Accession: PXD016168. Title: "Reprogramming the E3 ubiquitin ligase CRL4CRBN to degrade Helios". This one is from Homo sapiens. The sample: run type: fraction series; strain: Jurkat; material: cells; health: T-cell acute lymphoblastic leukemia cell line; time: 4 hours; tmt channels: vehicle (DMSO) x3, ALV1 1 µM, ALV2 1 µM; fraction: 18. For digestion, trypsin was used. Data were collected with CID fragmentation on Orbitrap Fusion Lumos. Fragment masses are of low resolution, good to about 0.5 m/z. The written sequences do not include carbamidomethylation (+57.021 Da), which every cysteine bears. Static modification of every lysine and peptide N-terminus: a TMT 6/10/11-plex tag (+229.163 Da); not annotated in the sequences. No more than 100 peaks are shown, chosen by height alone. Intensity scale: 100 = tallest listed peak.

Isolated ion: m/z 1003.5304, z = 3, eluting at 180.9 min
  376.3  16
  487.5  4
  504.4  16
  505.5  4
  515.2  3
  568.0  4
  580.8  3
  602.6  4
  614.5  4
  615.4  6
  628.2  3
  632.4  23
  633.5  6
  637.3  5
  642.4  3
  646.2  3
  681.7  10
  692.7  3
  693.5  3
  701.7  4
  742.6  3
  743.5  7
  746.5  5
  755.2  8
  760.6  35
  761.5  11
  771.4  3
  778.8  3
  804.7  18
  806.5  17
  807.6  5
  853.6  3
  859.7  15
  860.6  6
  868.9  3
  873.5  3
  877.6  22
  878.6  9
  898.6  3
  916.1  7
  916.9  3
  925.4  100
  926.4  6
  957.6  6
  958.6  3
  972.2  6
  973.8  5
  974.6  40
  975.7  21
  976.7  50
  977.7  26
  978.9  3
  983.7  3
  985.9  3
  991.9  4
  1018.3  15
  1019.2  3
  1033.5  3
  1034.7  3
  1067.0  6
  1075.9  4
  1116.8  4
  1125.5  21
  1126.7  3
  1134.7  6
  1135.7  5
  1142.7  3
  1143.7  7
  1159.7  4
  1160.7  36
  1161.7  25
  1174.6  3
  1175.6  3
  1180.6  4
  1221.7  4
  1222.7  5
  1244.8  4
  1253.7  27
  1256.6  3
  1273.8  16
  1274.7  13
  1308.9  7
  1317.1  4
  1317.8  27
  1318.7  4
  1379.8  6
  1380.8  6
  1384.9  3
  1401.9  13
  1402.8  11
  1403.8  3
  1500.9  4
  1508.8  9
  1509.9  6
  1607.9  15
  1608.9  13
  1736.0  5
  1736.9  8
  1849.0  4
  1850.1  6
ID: EGNYLAVGTSSAEVQLWDVQQQK, 0.99
Modified residues: only the fixed ones
Calculated monoisotopic mass: 3007.5657 Da
Precursor error: +1.2 ppm
Explained intensity: 75%
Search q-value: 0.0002
Source protein: Cell division cycle protein 20 homolog (CDC20, Q12834)
Assignments:
376.3: y1
504.4: y2
505.5: y2 iso1
614.5: y3-H2O
615.4: y3-NH3
632.4: y3
633.5: y3 iso1
681.7: b12-H2O²⁺
693.5: b4
743.5: y4-NH3
755.2: b13²⁺
760.6: y4
761.5: y4 iso1
804.7: b14²⁺
806.5: b5
807.6: b5 iso1
859.7: y5
877.6: b6
878.6: b6 iso1
925.4: b16²⁺
957.6: y6-NH3
974.6: y6
975.7: y6 iso1
976.7: b7
977.7: b7 iso1
1018.3: b17²⁺
1125.5: b19²⁺
1134.7: b9
1135.7: b9 iso1
1142.7: y7-H2O
1143.7: y7-NH3
1160.7: y7
1161.7: y7 iso1
1221.7: b10
1273.8: y8
1274.7: y8 iso1
1379.8: b12
1380.8: b12 iso1
1384.9: y9-NH3
1401.9: y9
1402.8: y9 iso1
1500.9: y10
1508.8: b13
1509.9: b13 iso1
1607.9: b14
1608.9: b14 iso1
1736.0: b15
1849.0: b16